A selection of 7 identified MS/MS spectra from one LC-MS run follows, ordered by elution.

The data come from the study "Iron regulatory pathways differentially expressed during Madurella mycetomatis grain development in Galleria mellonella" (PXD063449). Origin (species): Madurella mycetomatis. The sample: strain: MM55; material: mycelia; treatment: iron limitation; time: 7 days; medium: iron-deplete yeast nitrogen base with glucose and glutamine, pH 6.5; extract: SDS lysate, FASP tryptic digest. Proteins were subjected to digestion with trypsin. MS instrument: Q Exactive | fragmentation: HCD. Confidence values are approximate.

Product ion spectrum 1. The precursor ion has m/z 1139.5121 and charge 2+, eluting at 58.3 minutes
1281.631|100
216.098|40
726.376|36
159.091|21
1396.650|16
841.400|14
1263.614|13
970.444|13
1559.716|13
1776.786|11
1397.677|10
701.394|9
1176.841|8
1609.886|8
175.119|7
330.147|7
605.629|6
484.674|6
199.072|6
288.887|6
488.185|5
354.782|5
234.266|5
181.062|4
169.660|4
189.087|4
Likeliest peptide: SQWTSEYDPTIEDSYSITR
Conf.: fairly confident, 90%
Modifications: none | Backbone bonds with an ion: 8 of 18 | Species: Madurella mycetomatis
Labelled peaks:
1281.63: y11
216.10: b2
726.38: y6
159.09: imm. W
1396.65: y12
841.40: y7
1263.61: y11-H2O
970.44: y8
1559.72: y13
175.12: y1
199.07: b2-NH3
189.09: internal TS

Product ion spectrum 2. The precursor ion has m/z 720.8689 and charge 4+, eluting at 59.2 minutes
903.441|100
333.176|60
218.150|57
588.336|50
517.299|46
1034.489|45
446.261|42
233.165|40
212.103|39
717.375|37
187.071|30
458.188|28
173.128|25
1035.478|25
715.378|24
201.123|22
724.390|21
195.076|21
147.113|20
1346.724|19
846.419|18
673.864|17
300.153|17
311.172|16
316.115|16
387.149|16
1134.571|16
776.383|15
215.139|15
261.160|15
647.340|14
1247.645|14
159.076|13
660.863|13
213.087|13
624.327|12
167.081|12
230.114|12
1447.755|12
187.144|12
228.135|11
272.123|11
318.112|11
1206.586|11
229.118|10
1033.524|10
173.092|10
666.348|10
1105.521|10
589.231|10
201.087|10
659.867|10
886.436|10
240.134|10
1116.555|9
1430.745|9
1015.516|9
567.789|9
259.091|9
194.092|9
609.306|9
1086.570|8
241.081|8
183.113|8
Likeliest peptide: LFKEEEKETLVTVQTAMGEEAAIDAK
Conf.: confident, 99%
Modifications: none | Backbone bonds with an ion: 19 of 25 | Species: Madurella mycetomatis
Labelled peaks:
903.44: y9
333.18: y3
218.15: y2
588.34: y6
517.30: y5
1034.49: y10
446.26: y4
233.17: a2
212.10: internal QT-H2O
717.38: y7
187.07: internal GE
715.38: b12-H2O²⁺
201.12: y2-NH3
724.39: b12²⁺
147.11: y1
1346.72: b11
846.42: y8
673.86: b11²⁺
300.15: internal AID
316.12: internal GEE
387.15: internal GEEA
1134.57: b9
776.38: b6
215.14: internal TL
261.16: b2
647.34: b5
1247.65: b10
159.08: internal GE-CO
624.33: b10²⁺
230.11: internal QT
1447.76: b12
187.14: internal TL-CO
228.14: internal VQ
272.12: internal EAA
318.11: internal MGE
229.12: internal ID
1033.52: b8
173.09: internal TA
1105.52: y11
201.09: internal EA
1116.56: b9-H2O
1430.75: b12-NH3
1015.52: b8-H2O
567.79: b9²⁺
259.09: internal EE
241.08: internal EE-H2O

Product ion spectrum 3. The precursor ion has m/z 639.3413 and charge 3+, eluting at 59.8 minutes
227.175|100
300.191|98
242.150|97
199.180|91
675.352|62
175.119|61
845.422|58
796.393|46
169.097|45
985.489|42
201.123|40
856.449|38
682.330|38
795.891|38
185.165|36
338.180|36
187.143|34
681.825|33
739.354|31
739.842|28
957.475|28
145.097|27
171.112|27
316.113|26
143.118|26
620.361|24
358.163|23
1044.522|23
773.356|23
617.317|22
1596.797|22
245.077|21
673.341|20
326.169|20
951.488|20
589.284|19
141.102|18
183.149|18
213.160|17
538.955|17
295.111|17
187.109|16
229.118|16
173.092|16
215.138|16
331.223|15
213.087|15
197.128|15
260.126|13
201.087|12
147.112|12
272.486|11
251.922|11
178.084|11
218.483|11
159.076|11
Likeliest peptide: ILVLDEATSALDSAGERR
Conf.: fairly confident, 90%
Modifications: none | Backbone bonds with an ion: 8 of 17 | Species: Madurella mycetomatis
Labelled peaks:
227.18: b2
199.18: a2
675.35: y6
175.12: y1
845.42: y16²⁺
796.39: y15²⁺ M+1
682.33: y13²⁺ M+1
795.89: y15²⁺
338.18: y6²⁺
681.83: y13²⁺
739.35: y14²⁺
957.48: y9-NH3
316.11: internal DEA
358.16: internal LDE
773.36: y7-NH3
617.32: y12²⁺
331.22: y2
260.13: internal ATS

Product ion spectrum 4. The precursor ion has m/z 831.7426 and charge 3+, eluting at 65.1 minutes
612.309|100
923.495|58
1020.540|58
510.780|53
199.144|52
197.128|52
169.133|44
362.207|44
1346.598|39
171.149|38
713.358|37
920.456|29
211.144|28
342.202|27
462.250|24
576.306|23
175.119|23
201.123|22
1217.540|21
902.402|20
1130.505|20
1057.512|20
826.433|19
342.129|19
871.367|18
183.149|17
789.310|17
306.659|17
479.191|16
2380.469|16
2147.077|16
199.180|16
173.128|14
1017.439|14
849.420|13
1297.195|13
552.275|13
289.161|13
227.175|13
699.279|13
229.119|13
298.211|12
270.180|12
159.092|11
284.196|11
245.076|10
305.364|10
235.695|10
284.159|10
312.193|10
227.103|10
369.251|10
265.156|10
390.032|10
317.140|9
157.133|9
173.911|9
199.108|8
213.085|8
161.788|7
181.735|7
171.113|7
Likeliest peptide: VEPEDHYFLLTEPPLTPPENR
Conf.: fairly confident, 90%
Modifications: none | Backbone bonds with an ion: 10 of 20 | Species: Madurella mycetomatis
Labelled peaks:
612.31: y5
923.50: y8
1020.54: y9
510.78: y9²⁺
713.36: y6
462.25: y8²⁺
175.12: y1
201.12: a2
1130.51: b9
826.43: y7
342.13: internal PED
306.66: y5²⁺
479.19: internal PEDH
1017.44: b8
289.16: y2
229.12: b2
312.19: internal PLT

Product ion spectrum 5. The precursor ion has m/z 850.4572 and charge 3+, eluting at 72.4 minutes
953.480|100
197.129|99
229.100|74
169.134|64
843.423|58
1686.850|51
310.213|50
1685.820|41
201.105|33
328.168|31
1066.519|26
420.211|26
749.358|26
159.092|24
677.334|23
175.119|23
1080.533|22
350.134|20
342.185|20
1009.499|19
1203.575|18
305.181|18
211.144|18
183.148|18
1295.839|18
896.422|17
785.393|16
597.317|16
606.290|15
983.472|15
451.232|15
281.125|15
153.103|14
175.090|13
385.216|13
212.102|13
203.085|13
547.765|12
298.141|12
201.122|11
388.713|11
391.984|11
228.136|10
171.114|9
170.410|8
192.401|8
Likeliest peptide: KVPVLPMVPGGSALHEFIAWDSAK
Conf.: fairly confident, 90%
Modifications: none | Backbone bonds with an ion: 7 of 23 | Species: Madurella mycetomatis
Labelled peaks:
843.42: y16²⁺
310.21: internal PVL
1685.82: y16
328.17: internal PMV
1066.52: y9
420.21: y4
159.09: imm. W
677.33: y6
342.19: internal LPM
1203.58: y10
305.18: y3
211.14: b2-NH3
606.29: y5
451.23: internal ALHE
212.10: internal PGG
201.12: y2-NH3

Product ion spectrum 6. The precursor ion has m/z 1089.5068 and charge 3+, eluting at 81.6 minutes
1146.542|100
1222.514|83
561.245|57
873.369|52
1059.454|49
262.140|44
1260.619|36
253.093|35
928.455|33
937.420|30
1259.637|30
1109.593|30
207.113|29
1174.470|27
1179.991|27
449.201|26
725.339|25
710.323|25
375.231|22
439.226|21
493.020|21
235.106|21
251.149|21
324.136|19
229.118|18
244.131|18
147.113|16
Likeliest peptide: SFDSALHDWYPPGHGDVFESLYNSGILDK
Conf.: fairly confident, 90%
Modifications: none | Backbone bonds with an ion: 7 of 28 | Species: Madurella mycetomatis
Labelled peaks:
1222.51: b10
561.25: internal PPGHGD
873.37: b8
1059.45: b9
262.14: y2
1109.59: y10
207.11: a2
235.11: b2
244.13: y2-H2O
147.11: y1

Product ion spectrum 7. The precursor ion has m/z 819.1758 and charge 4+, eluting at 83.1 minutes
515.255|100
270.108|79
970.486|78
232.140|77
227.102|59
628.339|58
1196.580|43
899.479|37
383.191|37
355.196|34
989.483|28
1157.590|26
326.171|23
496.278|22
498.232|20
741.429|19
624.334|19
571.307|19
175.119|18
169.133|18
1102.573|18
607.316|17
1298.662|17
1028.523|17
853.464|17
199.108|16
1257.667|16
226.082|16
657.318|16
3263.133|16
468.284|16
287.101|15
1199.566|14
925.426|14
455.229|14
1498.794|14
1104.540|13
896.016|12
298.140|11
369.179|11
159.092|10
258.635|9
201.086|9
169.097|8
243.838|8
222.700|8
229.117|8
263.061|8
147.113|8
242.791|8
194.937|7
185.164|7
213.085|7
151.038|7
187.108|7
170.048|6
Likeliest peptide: DGNLKEIEAPEVVPGDILQVEEGTIIPADGR
Conf.: fairly confident, 90%
Modifications: none | Backbone bonds with an ion: 12 of 30 | Species: Madurella mycetomatis
Labelled peaks:
515.26: y5
270.11: internal PGD
970.49: b9
232.14: y2
227.10: internal PE
628.34: y6
1196.58: b11
899.48: y9
383.19: internal PGDI
1157.59: y11
326.17: internal PEV
496.28: internal PGDIL
498.23: y5-NH3
741.43: y7
624.33: internal PGDILQ
175.12: y1
1028.52: y10
199.11: internal PE-CO
657.32: b6
287.10: b3
298.14: internal EAP
369.18: internal VPGD
201.09: internal EA
169.10: internal AP
229.12: internal EV